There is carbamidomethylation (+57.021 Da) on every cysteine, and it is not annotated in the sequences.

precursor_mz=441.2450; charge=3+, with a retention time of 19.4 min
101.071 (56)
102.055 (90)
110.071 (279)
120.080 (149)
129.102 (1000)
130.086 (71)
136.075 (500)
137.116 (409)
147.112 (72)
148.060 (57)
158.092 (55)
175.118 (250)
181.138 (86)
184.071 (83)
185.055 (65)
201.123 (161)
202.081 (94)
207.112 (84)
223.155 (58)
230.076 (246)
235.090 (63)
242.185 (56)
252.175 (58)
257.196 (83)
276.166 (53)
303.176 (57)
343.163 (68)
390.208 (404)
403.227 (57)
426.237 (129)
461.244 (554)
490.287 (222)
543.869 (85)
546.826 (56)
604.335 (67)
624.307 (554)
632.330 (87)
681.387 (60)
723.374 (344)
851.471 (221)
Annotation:
- Q immonium, 101.071
- Y immonium, 136.075
- y1-NH3, 158.092
- y1, 175.118
- a2, 202.081
- b2, 230.076
- int IK, 242.185
- int KK, 257.196
- y2, 303.176
- b3, 343.163
- y3, 390.208
- y10^3, 403.227
- y7^2, 426.237
- y4, 461.244
- y8^2, 490.287
- y9^2, 546.826
- y10^2, 604.335
- y5, 624.307
- b6-NH3, 681.387
- y6, 723.374
- y7, 851.471
Top candidate: NDIKKVYASQR (99%)
Chemical formula: C57H96N18O18 | Calculated mass: 1320.7150 Da | Explained intensity: 58% | Order taken from the database: none

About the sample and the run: Species: Homo sapiens. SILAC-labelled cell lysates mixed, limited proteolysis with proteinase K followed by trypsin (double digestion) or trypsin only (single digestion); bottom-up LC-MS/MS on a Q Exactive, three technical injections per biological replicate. Sample details: material: cell lysate; method: SILAC, Q Exactive; silac pair: MCF-10A vs MCF-7. The method of fragmentation was HCD.